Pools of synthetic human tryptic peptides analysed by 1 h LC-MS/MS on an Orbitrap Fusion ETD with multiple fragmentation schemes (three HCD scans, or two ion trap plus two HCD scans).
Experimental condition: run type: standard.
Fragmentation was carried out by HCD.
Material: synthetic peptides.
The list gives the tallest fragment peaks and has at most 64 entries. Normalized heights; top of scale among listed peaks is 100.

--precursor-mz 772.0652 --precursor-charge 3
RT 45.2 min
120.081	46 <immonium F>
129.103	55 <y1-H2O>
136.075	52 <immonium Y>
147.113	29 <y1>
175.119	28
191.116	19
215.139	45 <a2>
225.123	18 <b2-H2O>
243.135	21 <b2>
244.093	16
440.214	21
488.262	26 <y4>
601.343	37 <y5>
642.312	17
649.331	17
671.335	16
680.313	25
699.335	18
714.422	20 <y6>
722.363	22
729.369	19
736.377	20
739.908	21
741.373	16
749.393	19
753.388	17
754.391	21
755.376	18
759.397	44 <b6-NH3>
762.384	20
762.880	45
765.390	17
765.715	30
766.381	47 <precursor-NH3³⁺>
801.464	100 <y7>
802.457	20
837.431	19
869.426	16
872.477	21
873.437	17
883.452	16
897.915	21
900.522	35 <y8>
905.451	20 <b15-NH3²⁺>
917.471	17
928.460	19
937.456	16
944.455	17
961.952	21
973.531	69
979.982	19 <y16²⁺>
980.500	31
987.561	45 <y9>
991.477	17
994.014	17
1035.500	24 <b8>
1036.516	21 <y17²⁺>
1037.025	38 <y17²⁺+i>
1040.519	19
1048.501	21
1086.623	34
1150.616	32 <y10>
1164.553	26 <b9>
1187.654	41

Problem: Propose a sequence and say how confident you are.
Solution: ELLEKYC(cam)VEYSVSIIGFHK (confidence 99%)